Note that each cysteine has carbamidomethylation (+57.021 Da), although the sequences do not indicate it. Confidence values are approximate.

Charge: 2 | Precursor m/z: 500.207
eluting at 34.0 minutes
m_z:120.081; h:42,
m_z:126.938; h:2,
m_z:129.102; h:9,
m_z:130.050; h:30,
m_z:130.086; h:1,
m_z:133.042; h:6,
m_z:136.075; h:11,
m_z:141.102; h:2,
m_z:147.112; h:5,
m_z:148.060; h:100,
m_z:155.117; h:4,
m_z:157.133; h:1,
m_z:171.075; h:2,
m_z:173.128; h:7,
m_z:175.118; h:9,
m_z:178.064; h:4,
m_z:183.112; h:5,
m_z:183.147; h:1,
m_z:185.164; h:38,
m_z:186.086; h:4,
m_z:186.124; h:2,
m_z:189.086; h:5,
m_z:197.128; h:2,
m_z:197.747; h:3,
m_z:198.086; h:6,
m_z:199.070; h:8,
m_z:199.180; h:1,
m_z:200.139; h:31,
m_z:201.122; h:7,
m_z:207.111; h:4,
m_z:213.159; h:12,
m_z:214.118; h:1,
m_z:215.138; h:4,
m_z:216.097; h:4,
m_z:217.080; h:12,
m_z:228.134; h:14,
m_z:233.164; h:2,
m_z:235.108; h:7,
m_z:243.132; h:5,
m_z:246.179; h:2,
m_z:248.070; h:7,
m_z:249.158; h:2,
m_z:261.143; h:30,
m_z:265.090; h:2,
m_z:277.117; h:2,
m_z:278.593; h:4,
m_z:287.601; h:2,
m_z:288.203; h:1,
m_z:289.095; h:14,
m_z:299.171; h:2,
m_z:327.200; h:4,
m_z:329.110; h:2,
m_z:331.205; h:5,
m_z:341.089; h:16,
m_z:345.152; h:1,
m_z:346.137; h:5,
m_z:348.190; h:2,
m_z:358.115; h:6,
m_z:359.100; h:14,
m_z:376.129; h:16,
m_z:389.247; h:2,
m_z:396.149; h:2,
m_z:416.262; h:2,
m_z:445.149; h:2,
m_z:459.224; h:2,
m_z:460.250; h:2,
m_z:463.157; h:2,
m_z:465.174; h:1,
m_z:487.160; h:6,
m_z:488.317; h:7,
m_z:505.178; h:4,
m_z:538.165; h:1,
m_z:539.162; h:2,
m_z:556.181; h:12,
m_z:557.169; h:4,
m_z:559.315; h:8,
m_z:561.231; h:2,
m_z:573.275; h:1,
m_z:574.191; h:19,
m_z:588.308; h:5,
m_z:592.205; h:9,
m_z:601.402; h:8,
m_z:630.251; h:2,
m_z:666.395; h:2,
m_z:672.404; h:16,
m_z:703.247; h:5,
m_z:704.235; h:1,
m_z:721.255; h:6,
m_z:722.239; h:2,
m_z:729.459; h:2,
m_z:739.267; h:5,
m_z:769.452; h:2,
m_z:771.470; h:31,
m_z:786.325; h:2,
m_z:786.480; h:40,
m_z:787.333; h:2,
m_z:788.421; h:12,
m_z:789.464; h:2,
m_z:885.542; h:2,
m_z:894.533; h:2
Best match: ESCQSFLE
Certainty: firm
PTMs: only the fixed ones; Theoretical neutral mass: 998.4015 Da; Share of listed intensity explained: 41%; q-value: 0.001; From protein: Malate dehydrogenase, cytoplasmic (MDH1, A0A2B4R9X0); Location: 835-842
Identified fragments: 120.081 -> Imm-F | 130.050 -> y_1-H2O | 133.042 -> Imm-C(cam) | 148.060 -> y_1 | 189.086 -> a_2 | 199.070 -> b_2-H2O | 217.080 -> b_2 | 243.132 -> y_2-H2O | 261.143 -> y_2 | 348.190 -> int SFL | 358.115 -> int SCQ-H2O | 359.100 -> b_3-H2O | 376.129 -> int SCQ | 463.157 -> int SCQS | 487.160 -> b_4-H2O | 574.191 -> b_5-H2O | 592.205 -> b_5 | 721.255 -> b_6-H2O | 722.239 -> b_6-NH3 | 739.267 -> b_6

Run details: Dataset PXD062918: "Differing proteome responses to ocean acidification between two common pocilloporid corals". Source species: Stylophora pistillata. Conditions of this sample: material: whole body tissue; treatment: seawater pCO2 ~940 ppm; time: 62 days; medium: seawater at 28 C; method: Q Exactive HF, label-free. The peptides come from proteins digested with trypsin. Peptide fragmentation: HCD.